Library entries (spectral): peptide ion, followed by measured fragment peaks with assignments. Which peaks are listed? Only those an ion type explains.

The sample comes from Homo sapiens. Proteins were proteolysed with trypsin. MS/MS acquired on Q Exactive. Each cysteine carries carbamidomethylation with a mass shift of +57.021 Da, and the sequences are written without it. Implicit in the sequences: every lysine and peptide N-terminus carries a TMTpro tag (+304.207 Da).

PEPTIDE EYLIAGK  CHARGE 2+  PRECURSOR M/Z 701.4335
#1 305.214,20 whole tag
#2 406.261,8 a1
#3 434.257,66 b1
#4 451.319,53 y1
#5 508.340,59 y2
#6 569.324,7 a2
#7 579.377,75 y3
#8 597.319,41 b2
#9 692.461,43 y4
#10 710.403,94 b3
#11 805.545,28 y5
#12 823.487,100 b4
#13 894.524,49 b5
#14 968.609,46 y6
Est. probability: 99%

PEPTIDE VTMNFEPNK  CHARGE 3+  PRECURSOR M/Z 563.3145
#1 305.213,7 whole tag
#2 331.710,5 y3^2
#3 404.281,21 b1
#4 451.316,27 y1
#5 487.313,6 b2-18
#6 505.329,28 b2
#7 565.361,26 y2
#8 636.368,23 b3
#9 662.413,100 y3
#10 750.411,97 b4
#11 897.478,17 b5
#12 1026.521,37 b6
Est. probability: 99%